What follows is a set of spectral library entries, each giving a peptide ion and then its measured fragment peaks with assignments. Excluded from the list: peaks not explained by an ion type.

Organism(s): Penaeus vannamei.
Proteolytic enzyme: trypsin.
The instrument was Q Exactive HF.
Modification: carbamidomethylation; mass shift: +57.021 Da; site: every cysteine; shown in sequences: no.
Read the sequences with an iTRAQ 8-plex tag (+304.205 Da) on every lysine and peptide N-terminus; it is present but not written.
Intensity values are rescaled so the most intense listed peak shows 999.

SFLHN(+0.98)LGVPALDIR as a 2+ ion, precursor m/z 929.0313
110.072 262 Imm-H
175.119 374 y1
288.203 999 y2
342.203 287 LDI internal
392.239 147 b1
539.308 170 b2
652.390 215 b3
684.405 125 y6
789.452 165 b4
904.477 222 b5
953.584 347 y9
1068.603 205 y10
1205.677 123 y11
Match confidence: firm, 99%

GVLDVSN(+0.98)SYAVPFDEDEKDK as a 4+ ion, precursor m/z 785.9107
136.076 999 Imm-Y
451.315 363 y1
461.302 222 b2
574.386 149 b3
577.640 191 y9+++
686.385 107 y6++
689.413 470 b4
743.890 104 y7++
788.482 313 b5
865.955 846 y9++
915.490 103 y10++
990.537 140 b7
1059.561 335 b8-H2O
1077.569 243 b8
1311.679 131 b10
Match confidence: firm, 98%

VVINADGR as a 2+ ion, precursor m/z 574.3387
175.119 200 y1
232.140 999 y2
347.166 102 y3
404.276 344 b1
503.346 161 b2
616.429 60 b3
645.328 78 y6
744.400 216 y7
916.543 80 b6
Match confidence: firm, 99%

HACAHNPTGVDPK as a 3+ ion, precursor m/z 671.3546
110.072 254 Imm-H
372.689 74 b4++
441.221 203 b5++
442.272 146 b1
451.314 119 y1
498.242 488 b6++
513.308 79 b2
548.369 999 y2
673.342 100 b3
744.374 176 b4
881.434 83 b5
995.480 126 b6
1017.588 95 y7
Match confidence: firm, 99%

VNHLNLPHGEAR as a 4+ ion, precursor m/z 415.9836
110.071 999 Imm-H
175.120 138 y1
200.139 118 LN-CO internal
228.134 147 LN internal
246.156 268 y2
285.142 124 y5++
328.192 146 b3++
333.668 179 y6++
384.734 99 b4++
404.275 214 b1
432.219 470 y4
441.754 368 b5++
518.318 281 b2
569.278 221 y5
666.331 350 y6
Match confidence: firm, 99%